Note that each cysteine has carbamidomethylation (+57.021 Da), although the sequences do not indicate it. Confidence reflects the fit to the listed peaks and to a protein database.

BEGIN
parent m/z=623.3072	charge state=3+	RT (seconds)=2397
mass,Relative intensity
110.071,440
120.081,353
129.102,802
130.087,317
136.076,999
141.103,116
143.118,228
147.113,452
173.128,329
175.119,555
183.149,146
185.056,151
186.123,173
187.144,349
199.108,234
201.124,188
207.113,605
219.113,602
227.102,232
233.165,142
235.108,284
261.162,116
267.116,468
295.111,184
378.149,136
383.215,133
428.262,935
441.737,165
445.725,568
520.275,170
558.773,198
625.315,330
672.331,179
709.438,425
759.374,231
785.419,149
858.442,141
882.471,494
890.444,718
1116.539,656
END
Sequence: YMTVSGLPEPCIHHAR - 90%
Modified residues: only the fixed ones | Molecular formula: C81H126N24O23S2 | Theoretical neutral mass: 1866.8869 Da | Explained intensity: 37% | Bond coverage: 6 of 15 | Observed mass: 1866.900 Da | Stretches of unproven order: Y1-M2, T3-L7, P8-E9, P10-I12, H14-A15
Marked peaks: 175.119 y1 +R | 383.215 y3 +HA | 520.275 y4 +H | 890.444 y7 +PCI | 445.725 y7(2+) | 1116.539 y9 +PE | 558.773 y9(2+) | 295.111 b2 +YM | 378.149 b3-H2O | 267.116 a2 | 110.071 imm. H | 136.076 imm. Y

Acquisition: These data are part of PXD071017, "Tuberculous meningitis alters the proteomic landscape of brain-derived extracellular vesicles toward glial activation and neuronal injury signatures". Sample origin: Oryctolagus cuniculus. Sample conditions: material: brain-derived extracellular vesicles. The proteins were cleaved with trypsin. The instrument used was Orbitrap Exploris 240.